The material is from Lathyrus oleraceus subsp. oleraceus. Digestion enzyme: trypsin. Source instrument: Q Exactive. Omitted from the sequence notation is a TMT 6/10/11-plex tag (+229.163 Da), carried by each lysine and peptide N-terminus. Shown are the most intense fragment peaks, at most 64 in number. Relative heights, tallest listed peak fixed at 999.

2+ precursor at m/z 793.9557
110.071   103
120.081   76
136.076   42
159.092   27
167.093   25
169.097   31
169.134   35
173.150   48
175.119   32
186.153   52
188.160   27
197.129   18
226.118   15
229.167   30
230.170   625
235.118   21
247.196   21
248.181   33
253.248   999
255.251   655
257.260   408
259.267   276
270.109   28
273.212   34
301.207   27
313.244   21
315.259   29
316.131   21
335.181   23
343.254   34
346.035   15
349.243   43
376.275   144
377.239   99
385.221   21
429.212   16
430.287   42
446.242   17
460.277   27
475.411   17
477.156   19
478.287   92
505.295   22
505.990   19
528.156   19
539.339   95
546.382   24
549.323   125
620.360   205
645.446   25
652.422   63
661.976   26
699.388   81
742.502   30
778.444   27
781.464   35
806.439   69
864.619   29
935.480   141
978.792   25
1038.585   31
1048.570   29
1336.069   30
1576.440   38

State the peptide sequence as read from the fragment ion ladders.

The precursor sits at m/z 793.9557 with charge 2+, so the neutral mass is 1585.897 Da.

y series, C-terminal end first, starting from the mass of water plus a proton (19.018):
y1 376.275: +357.257 = K(+229.16)
y2 539.339: +163.064 = Y
y3 652.422: +113.083 = L/I
y4 781.464: +129.042 = E
y6 1038.585: +257.121 = a mass that would fit A + W, or E + Q
From the last y ion to the whole peptide (MH+): 548.32 = a mass that would fit R + Y, after taking off the terminal +229.16

The b series goes from the N-terminus, and its starting value is a proton (1.007):
b1 377.239: +376.232 = F with the terminal +229.16
b2 478.287: +101.048 = T
b3 549.323: +71.036 = A
b4 620.360: +71.037 = A
b5 806.439: +186.079 = W
b6 935.480: +129.041 = E
b7 1048.570: +113.090 = L/I
Subtracting water and the last b ion from MH+: 520.32 = a mass that would fit K(+229.16) + Y

FTAAWELYK, calculated mass 1585.891 Da, is the peptide that was matched. Caveat: nothing in these steps tells L from I.

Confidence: 0.99
Peaks accounted for: 376.275 = y1+, 539.339 = y2+, 652.422 = y3+, 781.464 = y4+, 1038.585 = y6+, 377.239 = b1+, 478.287 = b2+, 549.323 = b3+, 620.360 = b4+, 806.439 = b5+, 935.480 = b6+, 1048.570 = b7+, 460.277 = b2-H2O+, 349.243 = a1+, 778.444 = a5+, 429.212 = int. WEL, 120.081 = Imm-F, 136.076 = Imm-Y, 159.092 = Imm-W, 230.170 = whole tag